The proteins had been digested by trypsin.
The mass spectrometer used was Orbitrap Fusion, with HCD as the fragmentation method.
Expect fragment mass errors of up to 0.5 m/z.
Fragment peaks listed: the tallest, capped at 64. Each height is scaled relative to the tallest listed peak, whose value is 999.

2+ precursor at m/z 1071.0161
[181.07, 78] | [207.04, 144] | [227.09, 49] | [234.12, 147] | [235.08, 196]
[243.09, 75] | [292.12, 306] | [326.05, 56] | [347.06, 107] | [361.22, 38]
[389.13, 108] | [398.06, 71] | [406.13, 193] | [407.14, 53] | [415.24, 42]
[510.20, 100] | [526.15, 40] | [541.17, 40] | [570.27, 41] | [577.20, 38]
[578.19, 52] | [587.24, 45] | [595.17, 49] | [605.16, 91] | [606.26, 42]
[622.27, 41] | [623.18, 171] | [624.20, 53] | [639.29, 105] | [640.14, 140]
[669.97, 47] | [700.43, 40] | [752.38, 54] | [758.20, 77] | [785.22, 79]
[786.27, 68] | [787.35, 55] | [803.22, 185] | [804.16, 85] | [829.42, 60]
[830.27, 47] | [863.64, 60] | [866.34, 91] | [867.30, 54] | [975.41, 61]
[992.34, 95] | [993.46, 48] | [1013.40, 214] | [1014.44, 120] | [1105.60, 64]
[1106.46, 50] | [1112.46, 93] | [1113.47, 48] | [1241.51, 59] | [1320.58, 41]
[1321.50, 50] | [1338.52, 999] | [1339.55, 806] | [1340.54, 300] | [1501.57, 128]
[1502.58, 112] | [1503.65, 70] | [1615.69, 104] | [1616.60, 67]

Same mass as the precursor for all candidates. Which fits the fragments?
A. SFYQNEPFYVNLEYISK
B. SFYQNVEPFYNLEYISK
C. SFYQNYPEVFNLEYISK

The answer is C.

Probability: 99%
Identified fragments: 207.04 = a2, 234.12 = y2, 235.08 = b2, 347.06 = y3, 398.06 = b3, 510.20 = y4, 526.15 = b4, 623.18 = b5-NH3, 624.20 = b5-NH3 M+1, 639.29 = y5, 640.14 = b5, 669.97 = y11 2+, 752.38 = y6, 785.22 = b6-H2O, 803.22 = b6, 804.16 = b6 M+1, 866.34 = y7, 867.30 = y7 M+1, 1013.40 = y8, 1014.44 = y8 M+1, 1112.46 = y9, 1113.47 = y9 M+1, 1241.51 = y10, 1320.58 = y11-H2O, 1321.50 = y11-NH3, 1338.52 = y11, 1339.55 = y11 M+1, 1501.57 = y12, 1615.69 = y13, 1616.60 = y13 M+1